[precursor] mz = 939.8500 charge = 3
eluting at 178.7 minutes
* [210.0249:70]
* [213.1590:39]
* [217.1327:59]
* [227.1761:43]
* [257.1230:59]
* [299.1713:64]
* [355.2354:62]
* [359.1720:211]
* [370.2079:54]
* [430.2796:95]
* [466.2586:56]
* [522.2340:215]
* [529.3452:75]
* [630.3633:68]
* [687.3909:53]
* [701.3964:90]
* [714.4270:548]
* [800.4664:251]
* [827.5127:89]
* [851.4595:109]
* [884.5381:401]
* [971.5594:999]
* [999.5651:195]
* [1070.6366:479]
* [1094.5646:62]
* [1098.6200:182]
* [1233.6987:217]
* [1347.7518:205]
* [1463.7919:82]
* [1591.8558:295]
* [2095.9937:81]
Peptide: ILQQFAVQAVQPFNYVSGLGQVAALR
Conf.: almost certain, 99%
PTMs: none
Formula: C130H205N35O35
Bonds covered: 17 of 25
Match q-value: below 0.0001
Protein: C-type LECtin (hrg-11.3, G5ECR0)
Location: 1932-1957
Organism: Caenorhabditis elegans
Measured neutral mass: 2816.528 Da
Stretches of unproven order: Q4-F5, Q8-A9, P12-F13, G20-Q21, A23-R26
Labelled peaks: 227.1761 = b2; 257.1230 = int. QQ; 299.1713 = int. AVQ; 355.2354 = b3; 359.1720 = int. PFN; 370.2079 = int. LQQ; 430.2796 = y4; 522.2340 = int. PFNY; 529.3452 = y5; 630.3633 = b5; 701.3964 = b6; 714.4270 = y7; 800.4664 = b7; 827.5127 = y8; 851.4595 = y16-H2O++; 884.5381 = y9; 971.5594 = y10; 999.5651 = b9; 1070.6366 = y11; 1098.6200 = b10; 1233.6987 = y12; 1347.7518 = y13; 1591.8558 = y15

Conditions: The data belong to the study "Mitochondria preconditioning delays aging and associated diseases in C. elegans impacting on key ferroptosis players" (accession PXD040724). Species: Caenorhabditis elegans. Protein digestion was performed with trypsin. Measured on Q Exactive.